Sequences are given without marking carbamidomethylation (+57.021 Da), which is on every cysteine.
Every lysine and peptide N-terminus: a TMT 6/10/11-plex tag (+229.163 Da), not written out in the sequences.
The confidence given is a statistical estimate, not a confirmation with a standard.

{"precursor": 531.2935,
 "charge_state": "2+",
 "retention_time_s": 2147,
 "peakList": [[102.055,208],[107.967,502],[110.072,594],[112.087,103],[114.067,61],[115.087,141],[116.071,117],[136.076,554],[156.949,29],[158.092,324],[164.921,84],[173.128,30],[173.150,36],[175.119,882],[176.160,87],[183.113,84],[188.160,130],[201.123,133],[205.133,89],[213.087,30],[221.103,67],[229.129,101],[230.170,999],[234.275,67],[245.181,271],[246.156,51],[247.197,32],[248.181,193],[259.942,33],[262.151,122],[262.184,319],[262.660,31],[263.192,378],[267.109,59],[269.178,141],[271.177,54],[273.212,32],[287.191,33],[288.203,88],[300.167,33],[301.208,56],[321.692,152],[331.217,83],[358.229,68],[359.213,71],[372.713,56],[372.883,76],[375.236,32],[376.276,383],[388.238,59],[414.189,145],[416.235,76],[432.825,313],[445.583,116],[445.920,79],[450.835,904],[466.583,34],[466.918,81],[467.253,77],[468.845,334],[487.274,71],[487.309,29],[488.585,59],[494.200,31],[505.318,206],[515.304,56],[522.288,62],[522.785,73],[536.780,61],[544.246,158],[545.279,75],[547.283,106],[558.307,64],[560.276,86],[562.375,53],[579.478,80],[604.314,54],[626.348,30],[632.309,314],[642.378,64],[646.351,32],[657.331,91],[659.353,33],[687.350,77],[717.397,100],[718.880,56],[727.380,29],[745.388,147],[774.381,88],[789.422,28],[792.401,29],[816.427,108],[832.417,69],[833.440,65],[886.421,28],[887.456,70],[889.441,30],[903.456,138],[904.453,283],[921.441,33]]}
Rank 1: GEESIAAR, probability 99%
Theoretical neutral mass: 1060.5716 Da | Precursor error: +0.8 ppm | Share of listed intensity explained: 28% | Cleavages seen: 7 of 7 | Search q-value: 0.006 | Organism: Mus musculus | Precursor neutral mass: 1060.572 Da
Fragment matches:
* 102.055 = E immonium
* 112.087 = R-NH3 immonium
* 158.092 = y1-NH3
* 175.119 = y1
* 229.129 = y2-NH3
* 230.170 = intact tag
* 246.156 = y2
* 287.191 = b1
* 300.167 = y3-NH3
* 388.238 = a2
* 416.235 = b2
* 522.288 = p-H2O++
* 522.785 = p-NH3++
* 545.279 = b3
* 604.314 = a4
* 632.309 = b4
* 646.351 = y6
* 717.397 = a5
* 727.380 = b5-H2O
* 745.388 = b5
* 816.427 = b6

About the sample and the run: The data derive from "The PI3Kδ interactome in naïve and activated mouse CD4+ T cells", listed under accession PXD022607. Organism of origin: Mus musculus. Sample conditions: material: CD4+ T cell blasts; extract: streptavidin affinity purification; mixed: p110δ-AviTag vs control pull-down, unstimulated vs TCR-stimulated. Proteins were cut into peptides with trypsin. Fragmentation: HCD; instrument: Q Exactive Plus.